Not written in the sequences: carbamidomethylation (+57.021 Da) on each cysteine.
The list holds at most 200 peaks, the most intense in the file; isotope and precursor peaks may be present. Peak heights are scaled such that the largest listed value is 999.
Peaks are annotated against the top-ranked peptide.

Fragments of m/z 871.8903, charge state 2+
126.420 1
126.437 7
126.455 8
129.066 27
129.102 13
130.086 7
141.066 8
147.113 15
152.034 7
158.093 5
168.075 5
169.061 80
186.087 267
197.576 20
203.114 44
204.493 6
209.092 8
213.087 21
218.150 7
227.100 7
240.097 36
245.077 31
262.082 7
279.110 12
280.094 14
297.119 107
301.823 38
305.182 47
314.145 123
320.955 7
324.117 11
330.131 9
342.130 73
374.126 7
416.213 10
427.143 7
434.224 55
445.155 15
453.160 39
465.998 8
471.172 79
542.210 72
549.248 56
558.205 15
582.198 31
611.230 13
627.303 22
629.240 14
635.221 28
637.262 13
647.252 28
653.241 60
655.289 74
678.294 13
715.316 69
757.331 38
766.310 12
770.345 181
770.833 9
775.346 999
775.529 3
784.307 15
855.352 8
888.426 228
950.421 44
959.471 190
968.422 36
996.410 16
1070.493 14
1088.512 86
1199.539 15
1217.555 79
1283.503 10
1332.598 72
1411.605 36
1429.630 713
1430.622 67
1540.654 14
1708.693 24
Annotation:
y1-H2O: 129.10
y1-NH3: 130.09
y1: 147.11
a2: 158.09
b2-H2O: 168.08
b2-NH3: 169.06
b2: 186.09
internal PE-H2O: 209.09
internal PD: 213.09
y2: 218.15
internal PE: 227.10
internal DE: 245.08
b3-NH3: 297.12
y3: 305.18
b3: 314.15
internal PDE-H2O: 324.12
internal EEA: 330.13
internal PDE: 342.13
y4-H2O: 416.21
y4: 434.22
internal DEEA: 445.16
internal PDEE: 471.17
internal PDEEA: 542.21
y5: 549.25
internal PEDES: 558.21
internal PEDESA: 629.24
b6-H2O: 637.26
internal PDEEAL: 655.29
y6: 678.29
y13++: 715.32
y7-H2O: 757.33
b7-H2O: 766.31
y14-H2O++: 770.35
y14-NH3++: 770.83
y7: 775.35
b7: 784.31
b8: 855.35
y8: 888.43
b9-H2O: 950.42
y9: 959.47
b9: 968.42
y10-H2O: 1070.49
y10: 1088.51
y11-H2O: 1199.54
y11: 1217.56
y13-H2O: 1411.61
y13: 1429.63
y13 13C: 1430.62
y14-NH3: 1540.65
Likeliest peptide: GQQPDEEALPEDESAK
Reliability: 99%
Molecular formula: C71H111N19O32; Bond coverage: 13 of 15; Neutral mass: 1741.766 Da; Stretches of unproven order: G1-Q2, P4-D5

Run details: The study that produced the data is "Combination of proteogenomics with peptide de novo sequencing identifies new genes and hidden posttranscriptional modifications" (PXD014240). Species: Sordaria macrospora. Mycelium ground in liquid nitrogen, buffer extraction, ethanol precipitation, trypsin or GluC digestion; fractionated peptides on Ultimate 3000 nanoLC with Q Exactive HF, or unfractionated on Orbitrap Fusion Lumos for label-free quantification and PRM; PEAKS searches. The digesting enzyme was trypsin.